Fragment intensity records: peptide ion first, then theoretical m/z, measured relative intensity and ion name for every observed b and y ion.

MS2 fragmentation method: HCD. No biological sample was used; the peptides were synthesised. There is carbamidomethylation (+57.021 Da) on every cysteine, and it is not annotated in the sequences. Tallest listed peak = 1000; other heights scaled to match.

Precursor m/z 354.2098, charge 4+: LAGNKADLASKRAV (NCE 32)
118.09 <14> y1
185.13 <92> b2
189.12 <10> y2
237.16 <18> y4^2+
280.68 <173> y5^2+
287.17 <8> y8^3+
316.20 <163> y6^2+
335.68 <8> b7^2+
345.22 <139> y3
353.55 <12> y10^3+
372.74 <214> y7^2+
391.56 <30> y11^3+
392.22 <7> b8^2+
410.57 <81> y12^3+
430.25 <77> y8^2+
434.25 <70> y13^3+
465.77 <190> y9^2+
473.32 <237> y4
484.29 <11> b5
529.82 <199> y10^2+
560.35 <1000> y5
586.84 <36> y11^2+
615.35 <63> y12^2+
631.39 <561> y6
670.35 <123> b7
744.47 <137> y7
859.50 <148> y8
930.54 <128> y9

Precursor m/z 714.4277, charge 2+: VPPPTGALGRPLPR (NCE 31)
175.12 <102> y1
197.13 <221> b2
272.17 <36> y2
294.18 <35> b3
482.31 <66> y4
567.84 <39> y11^2+
616.37 <509> y12^2+
620.34 <13> b7
664.89 <1000> y13^2+
936.57 <13> y9
946.55 <36> b10
1037.62 <12> y10
1134.67 <90> y11
1231.73 <323> y12
1253.74 <19> b13

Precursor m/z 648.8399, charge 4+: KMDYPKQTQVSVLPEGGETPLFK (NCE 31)
147.11 <128> y1
204.14 <10> y3^2+
252.66 <30> y4^2+
260.14 <29> b2
294.18 <197> y2
303.19 <12> y5^2+
374.19 <11> b9^3+
375.17 <107> b3
396.22 <8> y7^2+
407.21 <8> b10^3+
407.27 <26> y3
424.73 <13> y8^2+
436.22 <52> b11^3+
496.75 <25> b8^2+
504.32 <428> y4
537.78 <1000> y10^2+
560.78 <115> b9^2+
594.32 <39> y11^2+
601.31 <26> b16^3+
605.37 <199> y5
610.31 <107> b10^2+
620.32 <14> b17^3+
635.29 <32> b5
653.36 <25> y18^3+
653.83 <260> b11^2+
703.36 <406> b12^2+
734.41 <80> y6
736.90 <18> y14^2+
759.90 <258> b13^2+
763.38 <42> b6
791.43 <132> y7
800.93 <13> y15^2+
848.45 <588> y8
851.46 <46> y16^2+
891.44 <26> b7
977.49 <224> y9
992.49 <18> b8
994.49 <12> b18^2+
1074.55 <359> y10
1120.55 <15> b9
1219.61 <25> b10
1405.71 <17> b12
1518.80 <16> b13

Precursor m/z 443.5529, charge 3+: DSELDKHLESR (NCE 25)
175.12 <18> y1
203.07 <284> b2
252.64 <66> y4^2+
262.15 <194> y2
321.17 <235> y5^2+
332.11 <114> b3
385.22 <420> y6^2+
391.19 <243> y3
413.19 <91> b7^2+
442.73 <461> y7^2+
445.19 <33> b4
469.73 <36> b8^2+
499.27 <1000> y8^2+
504.28 <302> y4
534.25 <22> b9^2+
560.22 <30> b5
563.80 <969> y9^2+
577.77 <3> b10^2+
607.31 <212> y10^2+
641.34 <201> y5
688.31 <4> b6
769.43 <18> y6
825.37 <20> b7
884.46 <20> y7
997.54 <3> y8

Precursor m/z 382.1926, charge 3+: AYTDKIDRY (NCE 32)
182.08 <35> y1
235.11 <62> b2
290.14 <76> b5^2+
338.18 <267> y2
347.70 <357> y5^2+
405.21 <208> y6^2+
453.21 <526> y3
455.74 <488> y7^2+
537.27 <85> y8^2+
566.29 <1000> y4
694.39 <498> y5
809.42 <303> y6
910.46 <121> y7

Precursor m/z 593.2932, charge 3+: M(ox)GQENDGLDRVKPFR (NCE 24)
175.12 <641> y1
205.06 <134> b2
333.12 <204> b3
401.76 <219> y6^2+
419.24 <300> y3
544.32 <895> y9^2+
658.86 <761> y11^2+
723.38 <1000> y12^2+
787.41 <410> y13^2+
802.38 <422> b14^2+
815.92 <470> y14^2+